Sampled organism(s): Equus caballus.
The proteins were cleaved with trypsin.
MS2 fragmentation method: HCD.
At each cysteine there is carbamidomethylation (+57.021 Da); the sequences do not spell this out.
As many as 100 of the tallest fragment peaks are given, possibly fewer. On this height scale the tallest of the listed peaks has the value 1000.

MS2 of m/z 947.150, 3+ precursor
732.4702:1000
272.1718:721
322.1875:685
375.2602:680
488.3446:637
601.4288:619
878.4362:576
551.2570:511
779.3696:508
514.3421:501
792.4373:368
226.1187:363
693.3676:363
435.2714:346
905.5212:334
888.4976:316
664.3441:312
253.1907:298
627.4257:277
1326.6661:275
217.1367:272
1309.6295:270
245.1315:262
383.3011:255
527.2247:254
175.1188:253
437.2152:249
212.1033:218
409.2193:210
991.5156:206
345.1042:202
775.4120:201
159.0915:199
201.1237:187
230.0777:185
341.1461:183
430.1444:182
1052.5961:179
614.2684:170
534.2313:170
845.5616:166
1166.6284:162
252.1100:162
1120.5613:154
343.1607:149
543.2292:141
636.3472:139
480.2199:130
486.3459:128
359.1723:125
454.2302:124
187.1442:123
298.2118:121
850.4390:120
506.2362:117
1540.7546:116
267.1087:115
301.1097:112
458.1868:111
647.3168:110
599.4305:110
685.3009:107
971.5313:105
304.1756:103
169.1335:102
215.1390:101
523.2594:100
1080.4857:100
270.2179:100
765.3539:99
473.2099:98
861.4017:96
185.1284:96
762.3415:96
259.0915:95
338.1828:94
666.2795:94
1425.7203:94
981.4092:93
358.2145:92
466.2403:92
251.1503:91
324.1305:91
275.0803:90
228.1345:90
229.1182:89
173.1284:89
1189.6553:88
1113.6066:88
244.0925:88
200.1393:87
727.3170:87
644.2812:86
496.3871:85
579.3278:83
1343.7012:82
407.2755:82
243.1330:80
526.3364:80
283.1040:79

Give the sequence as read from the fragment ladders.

The 3+ precursor ion, m/z 947.150, has neutral mass 2838.428 Da.

Beginning at water plus a proton (19.018), read the y ions from the C-terminus:
y1 175.1188: +156.1010 = R
y2 338.1828: +163.0640 = Y
y3 466.2403: +128.0575 = Q
y4 579.3278: +113.0875 = L/I
y5 693.3676: +114.0398 = N
y6 792.4373: +99.0697 = V
y7 905.5212: +113.0839 = L/I
y8 1052.5961: +147.0749 = F
y9 1166.6284: +114.0323 = N
y10 1326.6661: +160.0377 = C(+57.02)
y11 1425.7203: +99.0542 = V
y12 1540.7546: +115.0343 = D
Remainder from the last y ion to MH+: 1298.68 = residues left unassigned

b series (read from the N-terminus; start 1.007, a proton):
b2 185.1284: +184.1211 = perhaps A + L/I (order unknown)
b3 322.1875: +137.0591 = H
b4 435.2714: +113.0839 = L/I
b 775.4120: +340.1406 = residues left unassigned
b 888.4976: +113.0856 = L/I
b 1113.6066: +225.1090 = perhaps P + Q (order unknown)

b 1113.6066 plus y 1540.7546 differs from the neutral mass plus two protons by 186.08 = W

Sequence with mass gaps: [184.1211 Da]HL[340.1406 Da]L[225.1090 Da]WDVCNFLVNLQYR. Leu and Ile weigh the same, so both are written L.

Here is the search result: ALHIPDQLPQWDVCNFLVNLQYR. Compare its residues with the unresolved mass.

AL weighs 184.121, for the gap of 184.1211.
PDQ weighs 340.138, for the gap of 340.1406.
PQ weighs 225.111, for the gap of 225.1090.
The whole peptide comes to 2838.428 Da, against 2838.428 measured.

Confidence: very high
Peak assignments: 159.0915 -> immonium W | 175.1188 -> y1 | 185.1284 -> b2 | 304.1756 -> b3-H2O | 322.1875 -> b3 | 338.1828 -> y2 | 341.1461 -> internal-PDQ | 407.2755 -> a4 | 435.2714 -> b4 | 454.2302 -> internal-IPDQ | 466.2403 -> y3 | 527.2247 -> internal-PQWD | 579.3278 -> y4 | 693.3676 -> y5 | 775.4120 -> b7 | 792.4373 -> y6 | 888.4976 -> b8 | 905.5212 -> y7 | 1052.5961 -> y8 | 1113.6066 -> b10 | 1166.6284 -> y9 | 1309.6295 -> y10-NH3 | 1326.6661 -> y10 | 1425.7203 -> y11 | 1540.7546 -> y12